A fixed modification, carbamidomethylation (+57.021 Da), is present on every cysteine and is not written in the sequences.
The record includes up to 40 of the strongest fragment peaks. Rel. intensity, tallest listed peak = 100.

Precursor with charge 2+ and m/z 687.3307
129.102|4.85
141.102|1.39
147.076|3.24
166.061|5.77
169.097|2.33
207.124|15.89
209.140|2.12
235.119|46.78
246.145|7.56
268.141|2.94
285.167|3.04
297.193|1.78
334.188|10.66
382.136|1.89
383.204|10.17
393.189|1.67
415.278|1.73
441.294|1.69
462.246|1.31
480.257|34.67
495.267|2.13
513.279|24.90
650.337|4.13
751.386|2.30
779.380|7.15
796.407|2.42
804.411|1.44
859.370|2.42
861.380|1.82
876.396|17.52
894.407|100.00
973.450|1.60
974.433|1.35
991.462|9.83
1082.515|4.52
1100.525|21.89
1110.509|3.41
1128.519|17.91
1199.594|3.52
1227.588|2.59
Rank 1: QRIDHEDPHVQ
Confidence in the match: 99%
Competing matches: -
Modified residues: none
Monoisotopic mass: 1372.6484 Da
Intensity explained: 91%
Bond coverage: 8 of 10
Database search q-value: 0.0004
Protein match: Eukaryotic initiation factor 4A (inf-1, P27639)
Protein positions: 89-99
Observed mass: 1372.647 Da
Termini: one end was not made by the enzyme
Order not fixed by the main ion series: Q1-R2, I3-D4
Peaks accounted for: y1 147.076; int PH-CO 207.124; int PH 235.119; y2 246.145; b2-NH3 268.141; b2 285.167; int PHV 334.188; int DHE 382.136; y3 383.204; y4-H2O 462.246; y4 480.257; b4-H2O 495.267; b4 513.279; b5 650.337; a6 751.386; b6 779.380; y7 861.380; b7-H2O 876.396; b7 894.407; b8-H2O 973.450; b8-NH3 974.433; b8 991.462; a9 1100.525; b9-H2O 1110.509; b9 1128.519; a10 1199.594; b10 1227.588

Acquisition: Material from Caenorhabditis elegans was analysed. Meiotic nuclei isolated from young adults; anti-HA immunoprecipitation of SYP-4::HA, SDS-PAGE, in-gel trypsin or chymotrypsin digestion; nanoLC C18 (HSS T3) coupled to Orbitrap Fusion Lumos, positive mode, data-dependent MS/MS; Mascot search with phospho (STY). The sample: strain: syp-4::ha(ie29); gfp::cosa-1(meIs8); genotype: HA-tagged SYP-4, GFP-tagged COSA-1; material: meiotic nuclei from germline; time: young adult (48 hours after L1); medium: peptone-enriched nematode growth medium with E. coli OP50; treatment: bait: anti-HA antibody (SYP-4::HA); extract: anti-HA immunoprecipitation, in-gel digestion. Digestion of the proteins employed chymotrypsin.